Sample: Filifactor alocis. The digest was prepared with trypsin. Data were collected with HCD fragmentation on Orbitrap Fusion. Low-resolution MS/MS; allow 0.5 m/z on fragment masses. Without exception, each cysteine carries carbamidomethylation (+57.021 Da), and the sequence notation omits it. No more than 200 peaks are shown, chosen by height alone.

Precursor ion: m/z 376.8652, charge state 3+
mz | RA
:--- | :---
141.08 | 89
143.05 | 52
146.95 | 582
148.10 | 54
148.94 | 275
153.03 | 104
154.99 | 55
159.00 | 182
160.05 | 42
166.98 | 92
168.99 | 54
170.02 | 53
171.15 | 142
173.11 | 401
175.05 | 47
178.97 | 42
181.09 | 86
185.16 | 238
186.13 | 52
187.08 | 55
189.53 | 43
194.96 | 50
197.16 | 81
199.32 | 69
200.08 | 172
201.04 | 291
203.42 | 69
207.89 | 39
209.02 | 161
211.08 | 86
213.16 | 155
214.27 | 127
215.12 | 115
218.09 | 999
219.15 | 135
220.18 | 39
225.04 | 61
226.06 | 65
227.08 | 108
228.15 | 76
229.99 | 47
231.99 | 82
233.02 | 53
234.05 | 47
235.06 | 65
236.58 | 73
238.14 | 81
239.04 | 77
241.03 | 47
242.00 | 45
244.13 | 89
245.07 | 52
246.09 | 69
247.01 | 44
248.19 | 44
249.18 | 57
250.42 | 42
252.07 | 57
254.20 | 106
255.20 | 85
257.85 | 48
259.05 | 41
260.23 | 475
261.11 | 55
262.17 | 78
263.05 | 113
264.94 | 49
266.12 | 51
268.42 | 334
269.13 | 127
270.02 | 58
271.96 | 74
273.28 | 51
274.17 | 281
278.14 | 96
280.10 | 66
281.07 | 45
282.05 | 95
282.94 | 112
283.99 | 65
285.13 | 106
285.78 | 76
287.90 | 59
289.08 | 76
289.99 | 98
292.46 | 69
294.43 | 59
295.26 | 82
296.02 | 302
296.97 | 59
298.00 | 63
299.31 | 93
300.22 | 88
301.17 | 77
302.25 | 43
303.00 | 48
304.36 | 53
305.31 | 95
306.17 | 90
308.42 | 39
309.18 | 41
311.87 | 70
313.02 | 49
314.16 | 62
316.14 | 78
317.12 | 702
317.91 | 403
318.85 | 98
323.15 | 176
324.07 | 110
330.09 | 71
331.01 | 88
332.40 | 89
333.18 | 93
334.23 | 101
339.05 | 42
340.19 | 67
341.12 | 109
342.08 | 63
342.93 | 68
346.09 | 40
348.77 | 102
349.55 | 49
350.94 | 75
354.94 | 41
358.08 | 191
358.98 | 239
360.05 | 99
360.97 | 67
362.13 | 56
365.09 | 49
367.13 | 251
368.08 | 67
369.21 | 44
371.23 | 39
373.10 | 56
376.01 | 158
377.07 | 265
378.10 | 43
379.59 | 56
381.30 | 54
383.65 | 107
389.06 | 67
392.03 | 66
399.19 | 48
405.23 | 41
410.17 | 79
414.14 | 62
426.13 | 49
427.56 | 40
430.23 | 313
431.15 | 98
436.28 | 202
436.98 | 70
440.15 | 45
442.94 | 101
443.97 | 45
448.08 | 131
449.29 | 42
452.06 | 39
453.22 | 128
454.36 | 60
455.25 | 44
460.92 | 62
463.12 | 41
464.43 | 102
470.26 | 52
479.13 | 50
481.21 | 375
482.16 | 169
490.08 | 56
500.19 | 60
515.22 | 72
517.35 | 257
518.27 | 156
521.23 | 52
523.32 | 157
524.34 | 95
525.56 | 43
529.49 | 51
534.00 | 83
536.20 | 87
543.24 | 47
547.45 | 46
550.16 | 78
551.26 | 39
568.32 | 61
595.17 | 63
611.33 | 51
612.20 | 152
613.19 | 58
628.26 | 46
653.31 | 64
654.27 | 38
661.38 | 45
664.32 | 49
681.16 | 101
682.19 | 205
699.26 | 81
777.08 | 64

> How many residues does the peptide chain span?
11 residues in total.

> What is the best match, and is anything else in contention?
ASHANMSIVAK
Estimated confidence: near certain, 99%
Runners-up: nothing close

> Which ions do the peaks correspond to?
146.95,y1
159.00,b2
200.08,y2-H2O
201.04,y2-NH3
218.09,y2
296.02,b3
317.12,y3
367.13,b4
368.08,b4 M+1
430.23,y4
431.15,y4 M+1
481.21,b5
517.35,y5
612.20,b6
613.19,b6 M+1
699.26,b7